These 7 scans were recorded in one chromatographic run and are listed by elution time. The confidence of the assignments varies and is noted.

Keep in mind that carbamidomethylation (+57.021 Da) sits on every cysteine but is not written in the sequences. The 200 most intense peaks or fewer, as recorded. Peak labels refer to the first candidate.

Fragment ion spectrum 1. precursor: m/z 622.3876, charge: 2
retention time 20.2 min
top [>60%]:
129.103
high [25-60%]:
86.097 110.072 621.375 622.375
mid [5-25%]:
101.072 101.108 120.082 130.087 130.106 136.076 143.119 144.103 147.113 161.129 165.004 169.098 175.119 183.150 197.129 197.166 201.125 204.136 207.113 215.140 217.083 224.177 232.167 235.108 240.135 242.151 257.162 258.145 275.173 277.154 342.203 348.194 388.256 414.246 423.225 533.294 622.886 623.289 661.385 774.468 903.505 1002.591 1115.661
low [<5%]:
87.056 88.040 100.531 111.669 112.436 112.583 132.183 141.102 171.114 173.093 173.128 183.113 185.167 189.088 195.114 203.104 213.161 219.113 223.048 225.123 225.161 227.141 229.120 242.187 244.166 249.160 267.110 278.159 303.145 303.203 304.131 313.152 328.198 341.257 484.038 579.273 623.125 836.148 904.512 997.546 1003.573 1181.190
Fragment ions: none
ID: no confident match

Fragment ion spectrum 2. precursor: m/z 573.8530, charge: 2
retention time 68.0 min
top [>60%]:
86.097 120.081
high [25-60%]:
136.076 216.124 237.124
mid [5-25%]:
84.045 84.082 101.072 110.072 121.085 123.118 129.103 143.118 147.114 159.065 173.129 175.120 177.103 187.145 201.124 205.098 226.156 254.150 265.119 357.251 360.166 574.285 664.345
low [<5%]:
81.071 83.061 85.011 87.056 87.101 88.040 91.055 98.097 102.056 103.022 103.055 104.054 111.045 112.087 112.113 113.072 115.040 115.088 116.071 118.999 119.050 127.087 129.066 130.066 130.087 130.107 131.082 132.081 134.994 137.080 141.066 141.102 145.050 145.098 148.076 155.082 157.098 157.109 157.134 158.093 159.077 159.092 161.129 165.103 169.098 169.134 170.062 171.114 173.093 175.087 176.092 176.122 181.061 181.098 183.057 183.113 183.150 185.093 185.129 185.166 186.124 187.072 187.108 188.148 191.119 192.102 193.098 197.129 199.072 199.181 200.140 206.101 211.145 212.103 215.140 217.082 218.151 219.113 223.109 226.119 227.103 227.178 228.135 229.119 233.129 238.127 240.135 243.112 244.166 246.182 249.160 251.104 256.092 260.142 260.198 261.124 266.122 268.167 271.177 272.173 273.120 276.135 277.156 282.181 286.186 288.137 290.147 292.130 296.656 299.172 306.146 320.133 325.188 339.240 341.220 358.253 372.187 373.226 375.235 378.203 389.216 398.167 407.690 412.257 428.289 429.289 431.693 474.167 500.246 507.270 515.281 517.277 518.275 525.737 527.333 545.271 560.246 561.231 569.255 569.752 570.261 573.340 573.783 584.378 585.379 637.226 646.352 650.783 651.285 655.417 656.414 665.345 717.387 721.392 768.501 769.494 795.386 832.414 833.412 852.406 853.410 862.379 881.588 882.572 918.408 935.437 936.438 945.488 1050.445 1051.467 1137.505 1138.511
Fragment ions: 84.082 -> imm. K-17 | 86.097 -> imm. L/I | 87.101 -> imm. L/I M+1 | 129.103 -> y1-18 | 130.087 -> y1-17 | 130.107 -> y1-18 M+1 | 136.076 -> imm. Y | 137.080 -> imm. Y M+1 | 147.114 -> y1 | 228.135 -> int(AGV) | 237.124 -> a2 | 238.127 -> a2 M+1 | 260.198 -> y2 | 265.119 -> b2 | 266.122 -> b2 M+1 | 268.167 -> int(VAP) | 282.181 -> int(APL) | 299.172 -> int(AGVA) | 325.188 -> int(GVAP) | 339.240 -> y3-18 | 341.220 -> int(LAGV) | 357.251 -> y3 | 358.253 -> y3 M+1 | 378.203 -> b3 | 428.289 -> y4 | 429.289 -> y4 M+1 | 584.378 -> y6 | 585.379 -> y6 M+1 | 655.417 -> y7 | 768.501 -> y8 | 881.588 -> y9
ID: TYILAGVAPLK with an M+1 precursor (0.95)
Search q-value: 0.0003; Order not fixed by the main ion series: T1-Y2, G6-V7

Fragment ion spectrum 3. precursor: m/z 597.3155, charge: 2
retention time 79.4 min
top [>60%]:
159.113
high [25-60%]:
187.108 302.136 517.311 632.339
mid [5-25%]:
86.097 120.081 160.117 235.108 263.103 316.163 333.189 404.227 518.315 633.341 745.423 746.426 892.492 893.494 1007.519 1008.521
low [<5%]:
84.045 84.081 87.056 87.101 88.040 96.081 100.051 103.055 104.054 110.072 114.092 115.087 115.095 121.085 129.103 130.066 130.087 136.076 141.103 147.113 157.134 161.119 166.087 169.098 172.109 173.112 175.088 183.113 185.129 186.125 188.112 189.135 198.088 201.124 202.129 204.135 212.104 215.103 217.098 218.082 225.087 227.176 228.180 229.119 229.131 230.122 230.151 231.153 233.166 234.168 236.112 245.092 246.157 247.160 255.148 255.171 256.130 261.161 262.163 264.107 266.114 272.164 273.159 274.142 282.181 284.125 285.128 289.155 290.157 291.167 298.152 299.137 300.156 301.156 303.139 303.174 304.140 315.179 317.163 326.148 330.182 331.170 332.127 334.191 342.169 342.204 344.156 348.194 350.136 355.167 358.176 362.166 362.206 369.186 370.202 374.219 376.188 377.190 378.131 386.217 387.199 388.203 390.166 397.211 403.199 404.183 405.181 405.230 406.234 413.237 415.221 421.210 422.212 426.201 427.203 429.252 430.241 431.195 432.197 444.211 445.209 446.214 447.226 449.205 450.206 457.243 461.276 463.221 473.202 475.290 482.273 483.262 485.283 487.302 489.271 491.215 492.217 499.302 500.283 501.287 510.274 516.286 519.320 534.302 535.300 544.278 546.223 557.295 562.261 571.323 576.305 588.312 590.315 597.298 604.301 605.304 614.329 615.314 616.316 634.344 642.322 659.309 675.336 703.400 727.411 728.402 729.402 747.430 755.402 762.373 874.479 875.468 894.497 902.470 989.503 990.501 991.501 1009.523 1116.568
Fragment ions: 86.097 -> imm. L/I | 87.101 -> imm. L/I M+1 | 88.040 -> imm. D | 120.081 -> imm. F | 121.085 -> imm. F M+1 | 157.134 -> int(IA-28) | 159.113 -> a2 | 160.117 -> a2 M+1 | 161.119 -> a2 M+2 | 169.098 -> b2-18 | 172.109 -> y1-17 | 173.112 -> y1-17 M+1 | 185.129 -> int(IA) | 187.108 -> b2 | 188.112 -> b2 M+1 | 189.135 -> y1 | 201.124 -> int(ID-28) | 202.129 -> int(ID-28) M+1 | 215.103 -> int(VD) | 229.119 -> int(ID) | 229.131 -> y2-17 | 230.122 -> int(ID) M+1 | 233.166 -> int(FI-28) | 234.168 -> int(FI-28) M+1 | 235.108 -> int(DF-28) | 236.112 -> int(DF-28) M+1 | 246.157 -> y2 | 247.160 -> y2 M+1 | 261.161 -> int(FI) | 262.163 -> int(FI) M+1 | 263.103 -> int(DF) | 264.107 -> int(DF) M+1 | 272.164 -> int(IAS) | 274.142 -> a3 | 284.125 -> b3-18 | 285.128 -> b3-18 M+1 | 300.156 -> int(DIA) | 302.136 -> b3 | 303.139 -> b3 M+1 | 304.140 -> b3 M+2 | 315.179 -> y3-18 | 316.163 -> y3-17 | 317.163 -> y3-17 M+1 | 333.189 -> y3 | 334.191 -> y3 M+1 | 342.204 -> int(IDI) | 376.188 -> int(DFI) | 377.190 -> int(DFI) M+1 | 386.217 -> y4-18 | 387.199 -> y4-17 | 388.203 -> y4-17 M+1 | 404.227 -> y4 | 405.230 -> y4 M+1 | 406.234 -> y4 M+2 | 421.210 -> a4 | 422.212 -> a4 M+1 | 431.195 -> b4-18 | 432.197 -> b4-18 M+1 | 449.205 -> b4 | 450.206 -> b4 M+1 | 489.271 -> int(FIDI) | 491.215 -> int(DFID) | 492.217 -> int(DFID) M+1 | 499.302 -> y5-18 | 500.283 -> y5-17 | 501.287 -> y5-17 M+1 | 517.311 -> y5 | 518.315 -> y5 M+1 | 519.320 -> y5 M+2 | 544.278 -> b5-18 | 588.312 -> p-18^2+ | 614.329 -> y6-18 | 615.314 -> y6-17 | 616.316 -> y6-17 M+1 | 632.339 -> y6 | 633.341 -> y6 M+1 | 634.344 -> y6 M+2 | 659.309 -> b6-18 | 727.411 -> y7-18 | 728.402 -> y7-17 | 729.402 -> y7-17 M+1 | 745.423 -> y7 | 746.426 -> y7 M+1 | 747.430 -> y7 M+2 | 874.479 -> y8-18 | 875.468 -> y8-17 | 892.492 -> y8 | 893.494 -> y8 M+1 | 894.497 -> y8 M+2 | 989.503 -> y9-18 | 990.501 -> y9-17 | 991.501 -> y9-17 M+1 | 1007.519 -> y9 | 1008.521 -> y9 M+1 | 1009.523 -> y9 M+2
ID: SVDFIDIASGR[+14.0157] (0.90)
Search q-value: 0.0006; Order not fixed by the main ion series: S1-V2

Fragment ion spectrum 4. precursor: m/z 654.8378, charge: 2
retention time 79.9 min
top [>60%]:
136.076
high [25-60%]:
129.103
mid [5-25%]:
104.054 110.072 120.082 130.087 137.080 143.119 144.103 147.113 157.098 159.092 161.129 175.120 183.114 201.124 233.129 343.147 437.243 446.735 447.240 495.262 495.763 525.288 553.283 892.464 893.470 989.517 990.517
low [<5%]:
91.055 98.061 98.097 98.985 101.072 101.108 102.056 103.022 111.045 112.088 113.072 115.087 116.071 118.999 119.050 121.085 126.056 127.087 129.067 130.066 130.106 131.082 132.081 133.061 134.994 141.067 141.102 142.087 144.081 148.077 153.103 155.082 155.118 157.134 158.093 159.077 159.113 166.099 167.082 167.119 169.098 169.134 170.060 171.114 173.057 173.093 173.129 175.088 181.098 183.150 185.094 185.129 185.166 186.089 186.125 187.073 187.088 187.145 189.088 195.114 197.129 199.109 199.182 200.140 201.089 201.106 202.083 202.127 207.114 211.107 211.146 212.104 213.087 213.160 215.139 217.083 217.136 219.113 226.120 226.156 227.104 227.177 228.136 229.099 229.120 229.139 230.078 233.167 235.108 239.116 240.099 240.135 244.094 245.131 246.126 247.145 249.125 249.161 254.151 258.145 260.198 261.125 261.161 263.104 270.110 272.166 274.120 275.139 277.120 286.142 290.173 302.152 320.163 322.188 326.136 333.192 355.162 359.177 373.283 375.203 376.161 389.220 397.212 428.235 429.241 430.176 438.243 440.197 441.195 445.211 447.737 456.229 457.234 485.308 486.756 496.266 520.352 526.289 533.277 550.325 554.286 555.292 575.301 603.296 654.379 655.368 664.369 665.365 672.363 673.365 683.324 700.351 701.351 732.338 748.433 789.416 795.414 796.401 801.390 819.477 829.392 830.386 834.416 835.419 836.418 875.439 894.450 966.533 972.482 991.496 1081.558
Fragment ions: 101.108 -> imm. K | 104.054 -> imm. M | 120.082 -> imm. F | 121.085 -> imm. F M+1 | 129.103 -> a2 | 130.087 -> y1-17 | 130.106 -> a2 M+1 | 136.076 -> imm. Y | 137.080 -> imm. Y M+1 | 147.113 -> y1 | 157.098 -> b2 | 167.119 -> int(PP-28) | 195.114 -> int(PP) | 200.140 -> int(NI-28) | 228.136 -> int(NI) | 229.139 -> int(NI) M+1 | 233.129 -> int(YP-28) | 233.167 -> int(IF-28) | 261.125 -> int(YP) | 261.161 -> int(IF) | 290.173 -> y2 | 302.152 -> b3-18 | 320.163 -> b3 | 343.147 -> int(PMN) | 359.177 -> int(MNI) | 375.203 -> int(NIF) | 437.243 -> y3 | 438.243 -> y3 M+1 | 440.197 -> int(PPMN) | 446.735 -> y7^2+ | 447.240 -> y7^2+ M+1 | 447.737 -> y7^2+ M+2 | 456.229 -> int(PMNI) | 457.234 -> int(PMNI) M+1 | 495.262 -> y8^2+ | 495.763 -> y8^2+ M+1 | 496.266 -> y8^2+ M+2 | 550.325 -> y4 | 553.283 -> int(PPMNI) | 554.286 -> int(PPMNI) M+1 | 555.292 -> int(PPMNI) M+2 | 603.296 -> int(PMNIF) | 664.369 -> y5 | 700.351 -> int(PPMNIF) | 701.351 -> int(PPMNIF) M+1 | 795.414 -> y6 | 875.439 -> y7-17 | 892.464 -> y7 | 893.470 -> y7 M+1 | 972.482 -> y8-17 | 989.517 -> y8 | 990.517 -> y8 M+1
ID: GVYPPMNIFE[+14.0157]K (0.85)
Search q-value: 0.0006; Order not fixed by the main ion series: G1-V2

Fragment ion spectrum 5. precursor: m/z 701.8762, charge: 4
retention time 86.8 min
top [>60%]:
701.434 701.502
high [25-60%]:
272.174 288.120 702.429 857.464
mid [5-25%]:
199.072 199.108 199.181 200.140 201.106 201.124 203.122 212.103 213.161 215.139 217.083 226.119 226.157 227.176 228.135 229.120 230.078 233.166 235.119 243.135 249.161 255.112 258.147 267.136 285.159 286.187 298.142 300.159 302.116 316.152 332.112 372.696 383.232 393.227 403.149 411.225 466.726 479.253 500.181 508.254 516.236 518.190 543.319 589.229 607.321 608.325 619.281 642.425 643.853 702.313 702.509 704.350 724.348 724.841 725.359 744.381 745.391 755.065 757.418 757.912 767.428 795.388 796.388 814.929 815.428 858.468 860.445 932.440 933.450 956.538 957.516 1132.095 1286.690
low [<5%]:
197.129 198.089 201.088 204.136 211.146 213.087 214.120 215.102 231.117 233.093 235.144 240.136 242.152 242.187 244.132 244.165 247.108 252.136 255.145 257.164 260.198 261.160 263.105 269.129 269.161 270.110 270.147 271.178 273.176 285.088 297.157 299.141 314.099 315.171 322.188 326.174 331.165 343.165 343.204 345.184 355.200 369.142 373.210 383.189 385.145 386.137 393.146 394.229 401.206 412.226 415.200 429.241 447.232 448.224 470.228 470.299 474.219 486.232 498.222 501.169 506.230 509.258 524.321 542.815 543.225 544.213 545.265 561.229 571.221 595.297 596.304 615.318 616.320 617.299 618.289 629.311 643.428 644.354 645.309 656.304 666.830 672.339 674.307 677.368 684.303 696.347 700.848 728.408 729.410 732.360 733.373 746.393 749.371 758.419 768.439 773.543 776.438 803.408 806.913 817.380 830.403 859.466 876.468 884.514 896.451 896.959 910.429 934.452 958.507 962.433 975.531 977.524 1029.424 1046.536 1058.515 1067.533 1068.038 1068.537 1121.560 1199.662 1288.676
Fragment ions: 199.072 -> b2-18 | 217.083 -> b2 | 297.157 -> int(NLS-18) | 298.142 -> b3-18 | 315.171 -> int(NLS) | 316.152 -> b3 | 331.165 -> int(SDK) | 343.165 -> int(DVQ) | 372.696 -> y6^2+ | 393.146 -> int(YDN) | 393.227 -> y3 | 394.229 -> y3 M+1 | 411.225 -> b4-18 | 412.226 -> b4-18 M+1 | 429.241 -> b4 | 470.299 -> int(LIKD) | 506.230 -> int(DVQY) | 508.254 -> y4 | 509.258 -> y4 M+1 | 542.815 -> y9^2+ | 543.319 -> y9^2+ M+1 | 607.321 -> y5 | 608.325 -> y5 M+1 | 643.853 -> y11^2+ | 644.354 -> y11^2+ M+1 | 744.381 -> y6 | 745.391 -> y6 M+1 | 746.393 -> y6 M+2 | 757.418 -> y13^2+ | 767.428 -> b7-18 | 814.929 -> y14^2+ | 815.428 -> y14^2+ M+1 | 857.464 -> y7 | 858.468 -> y7 M+1 | 859.466 -> y7 M+2 | 884.514 -> b8 | 896.451 -> y15^2+ | 896.959 -> y15^2+ M+1 | 956.538 -> y8 | 1067.533 -> y18^2+ | 1068.038 -> y18^2+ M+1 | 1068.537 -> y18^2+ M+2 | 1199.662 -> y10 | 1286.690 -> y11
ID: ESVLIKDVQYDNLSDKVLHVDFAR with an M+1 precursor (0.98)
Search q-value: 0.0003; Order not fixed by the main ion series: E1-S2, I5-K6, D7-V8, N12-L13, F22-R24

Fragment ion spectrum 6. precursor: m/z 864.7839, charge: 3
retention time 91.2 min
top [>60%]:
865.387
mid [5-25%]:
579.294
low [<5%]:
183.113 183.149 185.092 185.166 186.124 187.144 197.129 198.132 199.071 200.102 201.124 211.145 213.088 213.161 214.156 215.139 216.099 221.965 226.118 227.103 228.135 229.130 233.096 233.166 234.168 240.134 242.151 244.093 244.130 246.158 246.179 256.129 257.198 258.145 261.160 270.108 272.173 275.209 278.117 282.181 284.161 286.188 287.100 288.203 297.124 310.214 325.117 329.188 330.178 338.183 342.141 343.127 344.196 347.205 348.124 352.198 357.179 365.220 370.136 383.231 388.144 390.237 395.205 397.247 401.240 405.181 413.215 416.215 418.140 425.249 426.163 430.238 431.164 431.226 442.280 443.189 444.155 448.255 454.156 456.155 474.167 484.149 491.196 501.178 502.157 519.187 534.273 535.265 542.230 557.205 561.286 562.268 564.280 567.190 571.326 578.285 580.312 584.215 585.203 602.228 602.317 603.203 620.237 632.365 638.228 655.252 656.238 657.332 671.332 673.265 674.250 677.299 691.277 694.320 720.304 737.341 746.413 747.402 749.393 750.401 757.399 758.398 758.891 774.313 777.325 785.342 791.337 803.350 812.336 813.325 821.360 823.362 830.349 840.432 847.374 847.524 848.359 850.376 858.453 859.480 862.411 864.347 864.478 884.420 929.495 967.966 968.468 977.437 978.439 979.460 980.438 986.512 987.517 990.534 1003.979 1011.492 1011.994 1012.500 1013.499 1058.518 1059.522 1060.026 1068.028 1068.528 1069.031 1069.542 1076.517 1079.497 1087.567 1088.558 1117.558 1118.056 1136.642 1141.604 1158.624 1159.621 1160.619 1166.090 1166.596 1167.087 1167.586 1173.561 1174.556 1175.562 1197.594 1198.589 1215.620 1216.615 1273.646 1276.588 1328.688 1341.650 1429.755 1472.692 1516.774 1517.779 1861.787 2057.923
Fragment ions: 233.166 -> a2 | 234.168 -> a2 M+1 | 257.198 -> y2-18 | 261.160 -> b2 | 275.209 -> y2 | 390.237 -> y3 | 632.365 -> y5 | 746.413 -> y6 | 858.453 -> p-18^3+ | 967.966 -> y17^2+ | 968.468 -> y17^2+ M+1 | 990.534 -> y8 | 1011.492 -> y18^2+ | 1011.994 -> y18^2+ M+1 | 1012.500 -> y18^2+ M+2 | 1059.522 -> y19-17^2+ | 1060.026 -> y19-17^2+ M+1 | 1068.028 -> y19^2+ | 1068.528 -> y19^2+ M+1 | 1069.031 -> y19^2+ M+2 | 1069.542 -> y19^2+ M+3 | 1117.558 -> y20^2+ | 1118.056 -> y20^2+ M+1 | 1141.604 -> y10-17 | 1158.624 -> y10 | 1159.621 -> y10 M+1 | 1160.619 -> y10 M+2 | 1166.090 -> y21^2+ | 1166.596 -> y21^2+ M+1 | 1273.646 -> y11
ID: FIPVLSGAFRDDDPAMLNEIDKK with an M+1 precursor (0.90)
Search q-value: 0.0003; Order not fixed by the main ion series: F1-I2, G7-D12, P14-A15, M16-L17, E19-I20

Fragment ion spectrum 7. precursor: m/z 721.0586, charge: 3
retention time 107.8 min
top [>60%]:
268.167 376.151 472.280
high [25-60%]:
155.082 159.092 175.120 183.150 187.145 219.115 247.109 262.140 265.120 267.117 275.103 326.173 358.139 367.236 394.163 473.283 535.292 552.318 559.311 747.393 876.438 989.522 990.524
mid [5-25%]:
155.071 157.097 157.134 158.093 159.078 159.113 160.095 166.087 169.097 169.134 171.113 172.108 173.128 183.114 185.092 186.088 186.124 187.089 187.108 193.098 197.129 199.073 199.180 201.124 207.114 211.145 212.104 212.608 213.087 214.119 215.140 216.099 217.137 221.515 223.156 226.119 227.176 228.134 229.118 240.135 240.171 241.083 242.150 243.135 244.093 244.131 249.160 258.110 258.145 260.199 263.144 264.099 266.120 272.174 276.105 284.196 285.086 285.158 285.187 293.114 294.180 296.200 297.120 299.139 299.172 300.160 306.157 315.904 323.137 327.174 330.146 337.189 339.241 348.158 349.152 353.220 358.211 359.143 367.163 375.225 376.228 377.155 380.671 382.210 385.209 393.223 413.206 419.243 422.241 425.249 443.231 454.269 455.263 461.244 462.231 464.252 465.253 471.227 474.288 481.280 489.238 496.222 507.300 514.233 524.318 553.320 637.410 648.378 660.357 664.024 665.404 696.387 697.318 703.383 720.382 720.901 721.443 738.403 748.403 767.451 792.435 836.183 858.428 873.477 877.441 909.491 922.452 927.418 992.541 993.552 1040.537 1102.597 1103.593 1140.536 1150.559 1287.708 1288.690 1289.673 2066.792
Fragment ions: 244.131 -> y2-18 | 262.140 -> y2 | 263.144 -> y2 M+1 | 265.120 -> a2 | 266.120 -> a2 M+1 | 268.167 -> int(IPG) | 275.103 -> b2-18 | 276.105 -> b2-18 M+1 | 285.158 -> int(VNA) | 293.114 -> b2 | 299.172 -> int(NAI) | 326.173 -> int(PID) | 327.174 -> int(PID) M+1 | 367.236 -> int(PGLV) | 375.225 -> y3 | 376.151 -> b3-18 | 377.155 -> b3-18 M+1 | 394.163 -> b3 | 413.206 -> int(SPID) | 454.269 -> y4-18 | 472.280 -> y4 | 473.283 -> y4 M+1 | 474.288 -> y4 M+2 | 481.280 -> int(PGLVN) | 489.238 -> b4-18 | 552.318 -> int(PGLVNA) | 553.320 -> int(PGLVNA) M+1 | 559.311 -> y5 | 660.357 -> y6 | 747.393 -> y7 | 748.403 -> y7 M+1 | 858.428 -> y8-18 | 873.477 -> b8 | 876.438 -> y8 | 877.441 -> y8 M+1 | 989.522 -> y9 | 990.524 -> y9 M+1 | 1040.537 -> b10-18 | 1102.597 -> y10 | 1103.593 -> y10 M+1
ID: EYTIPGLVNAILESTSPIDK with an M+1 precursor (0.98)
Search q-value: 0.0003; Order not fixed by the main ion series: E1-Y2, I4-V8, N9-A10, D19-K20

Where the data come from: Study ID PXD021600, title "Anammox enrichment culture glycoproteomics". Species listed for the study: Candidatus Kuenenia stuttgartensis and Candidatus Brocadia sapporoensis. Experimental condition: material: enrichment culture biomass. Digestion protease: trypsin. The mass spectrometer used was Q Exactive, with HCD as the fragmentation method.